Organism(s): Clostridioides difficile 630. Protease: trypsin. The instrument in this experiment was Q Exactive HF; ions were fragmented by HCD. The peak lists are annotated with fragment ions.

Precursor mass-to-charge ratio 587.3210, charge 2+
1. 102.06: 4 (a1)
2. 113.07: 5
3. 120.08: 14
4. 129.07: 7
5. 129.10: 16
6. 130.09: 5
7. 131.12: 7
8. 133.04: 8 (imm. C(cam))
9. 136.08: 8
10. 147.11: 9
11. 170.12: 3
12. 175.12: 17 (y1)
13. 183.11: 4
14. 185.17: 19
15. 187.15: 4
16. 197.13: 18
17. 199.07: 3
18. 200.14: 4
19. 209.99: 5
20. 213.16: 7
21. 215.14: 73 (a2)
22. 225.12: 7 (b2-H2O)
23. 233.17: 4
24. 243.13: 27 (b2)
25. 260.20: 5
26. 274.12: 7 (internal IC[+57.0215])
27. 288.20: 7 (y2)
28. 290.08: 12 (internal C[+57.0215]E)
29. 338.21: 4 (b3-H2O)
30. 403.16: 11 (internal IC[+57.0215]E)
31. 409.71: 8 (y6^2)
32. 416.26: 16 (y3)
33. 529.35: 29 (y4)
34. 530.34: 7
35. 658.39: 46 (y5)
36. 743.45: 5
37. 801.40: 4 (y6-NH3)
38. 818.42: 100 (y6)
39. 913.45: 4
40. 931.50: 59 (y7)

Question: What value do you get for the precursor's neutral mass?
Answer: 1172.627 Da, where the mass equals 2 times (m/z − 1.00728).

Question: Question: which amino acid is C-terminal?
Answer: R, that is, arginine.

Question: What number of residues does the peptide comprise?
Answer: Residues: 9.

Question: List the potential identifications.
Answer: EIIC[+57.0215]EIQIR
Posterior probability: 99%

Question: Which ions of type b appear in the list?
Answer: b2.